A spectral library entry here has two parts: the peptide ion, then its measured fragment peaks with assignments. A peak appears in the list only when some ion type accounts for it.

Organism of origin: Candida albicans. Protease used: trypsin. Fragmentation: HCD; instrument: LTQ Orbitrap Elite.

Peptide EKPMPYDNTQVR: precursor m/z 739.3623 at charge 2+
104.053	32	Imm-M
136.076	185	Imm-Y
175.120	85	y1+
201.107	416	internal PM-CO
229.102	221	internal PM
233.130	75	internal PY-CO
240.135	363	b2-H2O+
258.146	70	b2+
261.125	41	internal PY
337.189	39	b3-H2O+
355.201	39	b3+
376.152	34	internal PYD
402.248	24	y3+
468.231	56	b4-H2O+
486.240	69	b4+
496.746	445	y8++
503.295	23	y4+
562.266	61	y9++
610.793	69	y10++
611.298	74	y10++ M+1
617.340	189	y5+
674.844	31	y11++
675.347	35	y11++ M+1
730.358	39	prec-H2O++
732.367	137	y6+
895.432	123	y7+
975.459	34	y8-NH3+
992.484	999	y8+
1123.526	103	y9+
1220.579	461	y10+
Confidence in the match: 99%

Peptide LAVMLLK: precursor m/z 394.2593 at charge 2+
129.103	788	y1-H2O+
130.087	568	y1-NH3+
147.114	999	y1+
157.134	217	a2+
185.130	171	b2+
242.188	112	y2-H2O+
260.198	758	y2+
373.284	67	y3+
415.238	53	b4+
504.326	63	y4+
603.396	79	y5+
674.433	99	y6+
Confidence in the match: 99%

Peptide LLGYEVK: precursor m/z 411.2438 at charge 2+
102.056	108	Imm-E
129.103	532	y1-H2O+
130.087	281	y1-NH3+
136.076	999	Imm-Y
147.114	531	y1+
199.182	630	a2+
227.177	88	b2+
246.182	338	y2+
350.137	389	internal GYE
357.215	115	y3-H2O+
595.312	458	y5+
708.392	243	y6+
Confidence in the match: 90%

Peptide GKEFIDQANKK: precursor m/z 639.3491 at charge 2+
101.072	19	Imm-Q
120.081	41	Imm-F
129.103	999	y1-H2O+
130.087	72	y1-NH3+
147.114	97	y1+
168.114	22	b2-H2O+
169.098	73	b2-NH3+
186.125	380	b2+
243.147	57	internal NK
244.095	47	internal DQ
249.124	43	internal EF-CO
275.209	62	y2+
277.120	42	internal EF
297.157	171	b3-H2O+
315.132	27	internal DQA
315.167	194	b3+
357.179	21	internal IDQ
389.253	73	y3+
434.244	35	a4+
460.295	44	y4+
462.237	81	b4+
537.788	26	y9-H2O++
546.793	27	y9++
571.324	59	y5-NH3+
575.327	34	b5+
588.351	89	y5+
630.842	26	prec-NH3++
686.350	32	y6-NH3+
690.350	39	b6+
703.378	189	y6+
799.443	17	y7-NH3+
816.462	156	y7+
963.532	204	y8+
1074.568	42	y9-H2O+
1075.557	52	y9-NH3+
1092.576	160	y9+
Confidence in the match: 99%